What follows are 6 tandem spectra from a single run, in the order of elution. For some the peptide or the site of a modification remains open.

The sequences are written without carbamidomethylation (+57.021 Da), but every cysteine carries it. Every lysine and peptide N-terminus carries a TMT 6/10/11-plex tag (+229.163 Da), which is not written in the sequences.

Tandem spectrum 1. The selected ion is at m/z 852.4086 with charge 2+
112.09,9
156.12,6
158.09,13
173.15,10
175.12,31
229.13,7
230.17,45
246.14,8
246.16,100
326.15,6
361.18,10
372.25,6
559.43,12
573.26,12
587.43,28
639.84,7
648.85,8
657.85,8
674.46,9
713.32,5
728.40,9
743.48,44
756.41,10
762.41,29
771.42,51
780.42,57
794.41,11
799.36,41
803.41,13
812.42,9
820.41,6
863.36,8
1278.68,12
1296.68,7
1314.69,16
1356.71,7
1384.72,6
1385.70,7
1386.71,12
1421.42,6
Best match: KSS(+79.97)PEM(+15.99)EDAR
Match probability: 98%
Matched peaks:
112.09,9 Imm-R-NH3
156.12,6 none
158.09,13 y1-NH3
173.15,10 none
175.12,31 y1
229.13,7 y2-NH3
230.17,45 whole tag
246.14,8 none
246.16,100 y2
326.15,6 none
361.18,10 y3
372.25,6 none
559.43,12 a1
573.26,12 y5-CH4SO
587.43,28 b1
639.84,7 none
648.85,8 none
657.85,8 none
674.46,9 b2
713.32,5 none
728.40,9 none
743.48,44 b3-H3PO4
756.41,10 none
762.41,29 none
771.42,51 none
780.42,57 none
794.41,11 none
799.36,41 y7-CH4SO
803.41,13 prec-H3PO4++
812.42,9 none
820.41,6 prec-CH4SO++
863.36,8 y7
1278.68,12 none
1296.68,7 none
1314.69,16 none
1356.71,7 none
1384.72,6 none
1385.70,7 none
1386.71,12 none
1421.42,6 none

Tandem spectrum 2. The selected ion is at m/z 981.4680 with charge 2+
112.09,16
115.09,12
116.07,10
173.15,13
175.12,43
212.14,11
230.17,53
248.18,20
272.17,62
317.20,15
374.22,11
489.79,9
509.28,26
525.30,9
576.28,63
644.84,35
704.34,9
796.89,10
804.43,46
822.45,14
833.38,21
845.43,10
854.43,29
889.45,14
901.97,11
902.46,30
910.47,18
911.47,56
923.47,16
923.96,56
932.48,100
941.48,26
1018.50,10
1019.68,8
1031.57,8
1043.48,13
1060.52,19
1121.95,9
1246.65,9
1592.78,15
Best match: SGSDAGEARPPTPAS(+79.97)PR
Match probability: 98%
Matched peaks:
112.09,16 Imm-R-NH3
115.09,12 none
116.07,10 none
173.15,13 none
175.12,43 y1
212.14,11 none
230.17,53 whole tag
248.18,20 none
272.17,62 y2
317.20,15 b1
374.22,11 b2
489.79,9 none
509.28,26 y5-H3PO4
525.30,9 none
576.28,63 b4
644.84,35 y13-H3PO4++
704.34,9 b6
796.89,10 b15-H3PO4++
804.43,46 y8-H3PO4
822.45,14 none
833.38,21 b7
845.43,10 b16-H3PO4++
854.43,29 none
889.45,14 none
901.97,11 none
902.46,30 none
910.47,18 none
911.47,56 none
923.47,16 none
923.96,56 none
932.48,100 prec-H3PO4++
941.48,26 none
1018.50,10 none
1019.68,8 none
1031.57,8 y10-H3PO4
1043.48,13 none
1060.52,19 b9
1121.95,9 none
1246.65,9 none
1592.78,15 b15-H3PO4

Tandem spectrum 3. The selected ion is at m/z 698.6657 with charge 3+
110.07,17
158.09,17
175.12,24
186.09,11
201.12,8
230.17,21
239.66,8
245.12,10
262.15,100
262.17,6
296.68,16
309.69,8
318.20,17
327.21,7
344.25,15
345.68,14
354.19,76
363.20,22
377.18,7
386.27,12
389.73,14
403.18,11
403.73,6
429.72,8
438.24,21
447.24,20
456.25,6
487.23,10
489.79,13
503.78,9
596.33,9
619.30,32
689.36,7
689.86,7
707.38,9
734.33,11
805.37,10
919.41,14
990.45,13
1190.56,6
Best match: RHS(+79.97)DVSLANADLEDSR
Match probability: 99%
Matched peaks:
110.07,17 Imm-H
158.09,17 y1-NH3
175.12,24 y1
186.09,11 internal-AN
201.12,8 internal-SL
230.17,21 whole tag
239.66,8 none
245.12,10 y2-NH3
262.15,100 y2
262.17,6 b2++
296.68,16 b3-H3PO4++
309.69,8 none
318.20,17 none
327.21,7 none
344.25,15 none
345.68,14 none
354.19,76 b4-H3PO4++
363.20,22 none
377.18,7 y3
386.27,12 b1
389.73,14 none
403.18,11 b4++
403.73,6 b5-H3PO4++
429.72,8 none
438.24,21 none
447.24,20 b6-H3PO4++
456.25,6 none
487.23,10 b6-H2O++
489.79,13 none
503.78,9 b7-H3PO4++
596.33,9 b9-H3PO4++
619.30,32 y5
689.36,7 b11-H3PO4++
689.86,7 b11-H3PO4++ isotope
707.38,9 b4-H3PO4
734.33,11 y6
805.37,10 none
919.41,14 y8
990.45,13 y9
1190.56,6 y11

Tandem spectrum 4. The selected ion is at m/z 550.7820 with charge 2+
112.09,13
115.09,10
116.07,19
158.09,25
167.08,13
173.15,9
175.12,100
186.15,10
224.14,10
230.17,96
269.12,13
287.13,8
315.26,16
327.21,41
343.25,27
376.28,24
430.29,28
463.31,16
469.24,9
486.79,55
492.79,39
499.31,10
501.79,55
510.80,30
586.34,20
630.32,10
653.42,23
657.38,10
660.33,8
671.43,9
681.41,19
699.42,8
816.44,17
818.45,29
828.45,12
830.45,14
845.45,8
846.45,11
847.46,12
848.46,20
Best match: LSS(+79.97)SLER
Match probability: 55%
Alternatives: LSSS(+79.97)LER (confidence 40%)
Matched peaks for the leading candidate:
112.09,13 Imm-R-NH3
115.09,10 none
116.07,19 none
158.09,25 y1-NH3
167.08,13 none
173.15,9 none
175.12,100 y1
186.15,10 none
224.14,10 none
230.17,96 whole tag
269.12,13 none
287.13,8 y2-NH3
315.26,16 a1
327.21,41 none
343.25,27 b1
376.28,24 none
430.29,28 b2
463.31,16 none
469.24,9 none
486.79,55 none
492.79,39 none
499.31,10 b3-H3PO4
501.79,55 prec-H3PO4++
510.80,30 none
586.34,20 b4-H3PO4
630.32,10 none
653.42,23 none
657.38,10 none
660.33,8 y6-H3PO4
671.43,9 none
681.41,19 none
699.42,8 b5-H3PO4
816.44,17 none
818.45,29 none
828.45,12 none
830.45,14 none
845.45,8 none
846.45,11 none
847.46,12 none
848.46,20 none

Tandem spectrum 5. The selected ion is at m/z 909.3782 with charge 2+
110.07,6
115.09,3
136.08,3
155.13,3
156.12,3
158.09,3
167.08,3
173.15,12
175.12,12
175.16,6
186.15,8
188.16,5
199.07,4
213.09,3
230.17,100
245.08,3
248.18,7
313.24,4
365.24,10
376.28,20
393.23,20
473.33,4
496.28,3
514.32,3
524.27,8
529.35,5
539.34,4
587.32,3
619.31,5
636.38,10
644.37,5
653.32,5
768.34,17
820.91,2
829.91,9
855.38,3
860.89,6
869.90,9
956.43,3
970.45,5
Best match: YMEDSTY(+79.97)Y(+79.97)K
Match probability: 85%
Alternatives: YMEDST(+79.97)YY(+79.97)K (confidence 5%); YMEDST(+79.97)Y(+79.97)YK (confidence 5%)
Matched peaks for the leading candidate:
110.07,6 none
115.09,3 none
136.08,3 Imm-Y
155.13,3 none
156.12,3 none
158.09,3 none
167.08,3 none
173.15,12 none
175.12,12 none
175.16,6 none
186.15,8 none
188.16,5 none
199.07,4 none
213.09,3 none
230.17,100 whole tag
245.08,3 none
248.18,7 none
313.24,4 none
365.24,10 a1
376.28,20 y1
393.23,20 b1
473.33,4 none
496.28,3 a2
514.32,3 none
524.27,8 b2
529.35,5 none
539.34,4 none
587.32,3 none
619.31,5 y2
636.38,10 none
644.37,5 none
653.32,5 b3
768.34,17 b4
820.91,2 none
829.91,9 none
855.38,3 b5
860.89,6 none
869.90,9 none
956.43,3 b6
970.45,5 none

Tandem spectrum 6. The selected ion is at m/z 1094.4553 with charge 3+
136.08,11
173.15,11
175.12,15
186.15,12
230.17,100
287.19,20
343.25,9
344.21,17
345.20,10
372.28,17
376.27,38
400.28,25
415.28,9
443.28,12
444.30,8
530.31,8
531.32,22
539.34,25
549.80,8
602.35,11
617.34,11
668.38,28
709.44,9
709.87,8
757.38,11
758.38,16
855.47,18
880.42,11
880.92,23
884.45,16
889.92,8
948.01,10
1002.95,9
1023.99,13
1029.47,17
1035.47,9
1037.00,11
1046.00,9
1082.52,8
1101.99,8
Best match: GLMAGGRPEGQYS(+79.97)EDEDT(+79.97)DTDEYK
Match probability: 95%
Matched peaks:
136.08,11 Imm-Y
173.15,11 none
175.12,15 none
186.15,12 none
230.17,100 whole tag
287.19,20 b1
343.25,9 none
344.21,17 none
345.20,10 none
372.28,17 a2
376.27,38 y1
400.28,25 b2
415.28,9 none
443.28,12 none
444.30,8 none
530.31,8 none
531.32,22 b3
539.34,25 y2
549.80,8 b9++
602.35,11 b4
617.34,11 none
668.38,28 y3
709.44,9 none
709.87,8 none
757.38,11 none
758.38,16 b13-H3PO4++
855.47,18 b7-NH3
880.42,11 b15-H3PO4++
880.92,23 b15-H3PO4++ isotope
884.45,16 y5
889.92,8 none
948.01,10 none
1002.95,9 none
1023.99,13 none
1029.47,17 none
1035.47,9 none
1037.00,11 none
1046.00,9 none
1082.52,8 y7-H3PO4
1101.99,8 none

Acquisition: Sampled organism(s): Homo sapiens. Cells treated with JPH203 for 1 day; proteins digested, TMT-labelled, phosphopeptides enriched by immobilized metal affinity chromatography (IMAC) or whole proteome analysed; fractionated; LC-MS/MS on Q Exactive with MS2-based TMT quantitation. Sample details: strain: KKU-055; material: biliary tract cancer cells; extract: IMAC phosphopeptide enrichment. Digest: trypsin. These spectra were measured on Q Exactive.